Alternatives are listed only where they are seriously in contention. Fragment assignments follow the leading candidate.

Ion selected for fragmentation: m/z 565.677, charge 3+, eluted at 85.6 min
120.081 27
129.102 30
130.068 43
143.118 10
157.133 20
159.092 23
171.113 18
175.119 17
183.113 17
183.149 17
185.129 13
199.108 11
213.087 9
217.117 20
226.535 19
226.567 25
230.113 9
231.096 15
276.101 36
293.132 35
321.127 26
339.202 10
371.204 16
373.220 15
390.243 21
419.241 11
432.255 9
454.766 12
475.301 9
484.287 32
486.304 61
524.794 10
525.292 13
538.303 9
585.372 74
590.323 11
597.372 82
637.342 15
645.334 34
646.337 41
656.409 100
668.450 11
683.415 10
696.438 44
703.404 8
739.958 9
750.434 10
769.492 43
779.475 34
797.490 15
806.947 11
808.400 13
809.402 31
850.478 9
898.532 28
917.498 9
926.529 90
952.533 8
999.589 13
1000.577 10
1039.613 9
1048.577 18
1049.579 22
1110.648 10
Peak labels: 217.12 [y2 +PT]; 373.22 [y3 +R]; 486.30 [y4 +I]; 585.37 [y5 +V]; 656.41 [y6 +A]; 769.49 [y7 +L]; 898.53 [y8 +E]; 999.59 [y9 +T]; 371.20 [b3 +RVD]; 484.29 [b4 +L]; 597.37 [b5 +I]; 696.44 [b6 +V]; 797.49 [b7 +T]; 926.53 [b8 +E]; 1039.61 [b9 +L]; 1110.65 [b10 +A]; 739.96 [b13++ +VIR]; 199.11 [y2-H2O]; 120.08 [b2-NH3++]; 779.48 [b7-H2O]; 390.24 [b7-H2O++]; 454.77 [b8-H2O++]; 668.45 [a6]; 143.12 [int AV-CO]; 157.13 [int LA-CO]; 171.11 [int AV]; 185.13 [int LA]; 213.09 [int TE-H2O]; 231.10 [int TE]
Ranking:
1. RVDLIVTELAVIRPT	near certain
Modified residues: none
Formula: C76H135N21O22
Theoretical neutral mass: 1694.0091 Da
Backbone bonds with an ion: 11 of 14
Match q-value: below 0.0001
Source protein: 3-oxoacid CoA-transferase, B subunit (Ferpe_0537, H9UAY2)
Neutral mass: 1694.009 Da
Peptide ends: one end was not made by the enzyme

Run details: Origin (species): Fervidobacterium pennivorans DSM 9078. Sample conditions: strain: DSM 9078; genome: CP003260. Protease used: trypsin. MS/MS acquired on Orbitrap Exploris 480.